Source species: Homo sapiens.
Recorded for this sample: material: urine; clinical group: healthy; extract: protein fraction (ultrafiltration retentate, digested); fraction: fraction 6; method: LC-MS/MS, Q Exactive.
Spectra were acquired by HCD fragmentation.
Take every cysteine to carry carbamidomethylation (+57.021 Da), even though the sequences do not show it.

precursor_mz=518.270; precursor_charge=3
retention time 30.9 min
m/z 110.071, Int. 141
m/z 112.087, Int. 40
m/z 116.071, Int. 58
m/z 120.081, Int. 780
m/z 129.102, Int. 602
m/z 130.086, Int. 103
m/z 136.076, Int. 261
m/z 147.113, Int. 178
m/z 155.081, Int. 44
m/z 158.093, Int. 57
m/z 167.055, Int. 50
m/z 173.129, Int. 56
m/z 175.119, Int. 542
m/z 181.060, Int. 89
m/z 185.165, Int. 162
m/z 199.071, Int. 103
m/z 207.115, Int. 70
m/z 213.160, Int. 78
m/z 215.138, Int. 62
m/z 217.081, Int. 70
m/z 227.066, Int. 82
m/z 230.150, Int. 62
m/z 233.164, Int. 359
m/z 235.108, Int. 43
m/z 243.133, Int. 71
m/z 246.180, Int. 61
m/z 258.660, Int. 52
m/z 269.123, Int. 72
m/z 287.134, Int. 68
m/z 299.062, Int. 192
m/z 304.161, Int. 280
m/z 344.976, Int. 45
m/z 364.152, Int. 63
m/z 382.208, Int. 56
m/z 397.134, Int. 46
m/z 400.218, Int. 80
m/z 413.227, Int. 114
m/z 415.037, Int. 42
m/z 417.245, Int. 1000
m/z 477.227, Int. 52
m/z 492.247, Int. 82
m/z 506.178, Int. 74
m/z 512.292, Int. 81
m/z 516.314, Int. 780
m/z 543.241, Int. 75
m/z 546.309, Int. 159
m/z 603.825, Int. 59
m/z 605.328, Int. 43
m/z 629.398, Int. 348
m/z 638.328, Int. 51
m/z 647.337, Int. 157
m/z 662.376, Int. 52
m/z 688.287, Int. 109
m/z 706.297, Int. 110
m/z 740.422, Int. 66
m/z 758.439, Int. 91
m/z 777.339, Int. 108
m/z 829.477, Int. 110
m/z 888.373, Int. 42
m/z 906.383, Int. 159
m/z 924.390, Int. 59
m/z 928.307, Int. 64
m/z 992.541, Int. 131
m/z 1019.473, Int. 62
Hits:
1. EDSTKYAELVLER, probability 90%
Mods: none; Chemical formula: C67H109N17O25; Explained intensity: 55%; Protein match: Protocadherin gamma-C3 (PCDHGC3, Q9UN70); Precursor neutral mass: 1551.788 Da; Stretches of unproven order: E1-K5
Ion assignments: {"112.09": "imm R-NH3", "136.08": "imm Y", "158.09": "y1-NH3", "175.12": "y1", "185.17": "LV-CO internal", "213.16": "LV internal", "215.14": "EL-CO internal", "217.08": "a2", "227.07": "b2-H2O", "230.15": "TK internal", "235.11": "YA internal", "243.13": "EL internal", "258.66": "y4++", "287.13": "y2-NH3", "304.16": "y2", "364.15": "YAE internal", "400.22": "y3-NH3", "417.25": "y3", "492.25": "KYAE internal", "516.31": "y4", "543.24": "b5-H2O", "629.40": "y5", "706.30": "b6-H2O", "758.44": "y6", "777.34": "b7-H2O", "829.48": "y7", "906.38": "b8-H2O", "924.39": "b8", "992.54": "y8", "1019.47": "b9-H2O"}